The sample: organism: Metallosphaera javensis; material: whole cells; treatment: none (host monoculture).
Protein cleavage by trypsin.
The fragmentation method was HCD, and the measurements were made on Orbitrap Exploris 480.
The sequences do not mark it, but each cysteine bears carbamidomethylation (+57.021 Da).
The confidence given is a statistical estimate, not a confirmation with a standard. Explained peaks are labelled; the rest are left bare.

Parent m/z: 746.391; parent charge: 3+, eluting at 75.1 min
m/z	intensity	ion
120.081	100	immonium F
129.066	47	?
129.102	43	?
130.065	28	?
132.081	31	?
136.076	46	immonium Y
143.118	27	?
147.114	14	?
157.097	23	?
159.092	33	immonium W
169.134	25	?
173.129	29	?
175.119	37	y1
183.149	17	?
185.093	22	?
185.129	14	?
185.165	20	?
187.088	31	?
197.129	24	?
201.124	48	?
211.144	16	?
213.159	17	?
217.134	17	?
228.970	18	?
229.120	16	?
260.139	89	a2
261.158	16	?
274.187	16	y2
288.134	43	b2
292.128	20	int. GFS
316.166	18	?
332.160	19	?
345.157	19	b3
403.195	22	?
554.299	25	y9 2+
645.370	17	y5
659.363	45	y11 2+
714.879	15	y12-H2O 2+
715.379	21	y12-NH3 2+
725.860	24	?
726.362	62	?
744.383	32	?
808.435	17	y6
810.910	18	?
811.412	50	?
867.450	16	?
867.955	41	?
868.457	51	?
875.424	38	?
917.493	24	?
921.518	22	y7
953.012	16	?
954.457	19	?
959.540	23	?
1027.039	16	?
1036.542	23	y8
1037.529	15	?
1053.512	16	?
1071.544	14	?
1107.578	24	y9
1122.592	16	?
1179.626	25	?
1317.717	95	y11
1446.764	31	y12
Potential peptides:
#1 TWGFSLVEPLADLYKNEVR (very strong)
Modifications: none | Elemental formula: C104H157N25O30 | Explained intensity: 40% | Cleavages seen: 11 of 18 | Order taken from the database: T1-W2, F4-V7, P9-L10, K15-E17